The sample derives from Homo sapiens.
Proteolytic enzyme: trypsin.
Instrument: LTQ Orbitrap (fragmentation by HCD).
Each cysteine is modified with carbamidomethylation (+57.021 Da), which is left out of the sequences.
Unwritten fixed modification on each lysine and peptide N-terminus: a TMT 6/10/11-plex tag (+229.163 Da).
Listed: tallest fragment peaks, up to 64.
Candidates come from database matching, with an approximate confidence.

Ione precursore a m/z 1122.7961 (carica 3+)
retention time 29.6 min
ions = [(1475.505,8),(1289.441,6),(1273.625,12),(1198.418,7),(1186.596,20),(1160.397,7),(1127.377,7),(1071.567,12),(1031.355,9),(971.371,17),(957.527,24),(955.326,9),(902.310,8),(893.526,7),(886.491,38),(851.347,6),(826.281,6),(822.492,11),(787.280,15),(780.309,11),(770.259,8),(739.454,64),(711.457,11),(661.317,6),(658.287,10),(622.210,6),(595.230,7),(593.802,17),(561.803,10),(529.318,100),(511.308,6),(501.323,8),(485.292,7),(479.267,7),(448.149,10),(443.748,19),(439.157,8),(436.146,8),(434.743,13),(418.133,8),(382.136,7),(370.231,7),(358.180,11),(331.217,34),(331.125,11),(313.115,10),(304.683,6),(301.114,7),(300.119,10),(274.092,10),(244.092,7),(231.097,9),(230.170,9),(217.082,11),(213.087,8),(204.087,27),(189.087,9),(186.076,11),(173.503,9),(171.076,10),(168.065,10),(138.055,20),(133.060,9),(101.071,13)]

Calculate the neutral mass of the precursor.
3365.366 Da, i.e. (m/z − 1.00728) × 3.

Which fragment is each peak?
133.060  y1 +N
787.280  y7
902.310  y8 +D
1031.355  y9 +E
1160.397  y10 +E
1289.441  y11 +E
1475.505  y13 +GE
331.217  b1 +T
529.318  b3 +PT
739.454  b5 +PL
886.491  b6 +M[Oxidation]
957.527  b7 +A
1071.567  b8 +N
1186.596  b9 +D
1273.625  b10 +S
244.092  y2-H2O
331.125  y3-H2O
770.259  y7-NH3
511.308  b3-H2O
822.492  b6-CH4SO
893.526  b7-CH4SO
501.323  a3
711.457  a5
171.076  internal-ST-H2O
189.087  internal-ST
213.087  internal-TE-H2O
217.082  internal-SE
231.097  internal-TE
301.114  internal-AND
358.180  internal-PLM[Oxidation]
382.136  internal-EDH
439.157  internal-DHEG
448.149  internal-M[Oxidation]AND
658.287  internal-PLM[Oxidation]AND
230.170  intact tag

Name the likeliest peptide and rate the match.
- TPTPLM[Oxidation]ANDSTETSEAGEEEEDHEGDSEN | 99%

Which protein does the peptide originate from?
Synaptic vesicle membrane protein VAT-1 homolog-like (VAT1L, Q9HCJ6), residues 383 to 411.

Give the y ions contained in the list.
y1, y7, y8, y9, y10, y11 and y13.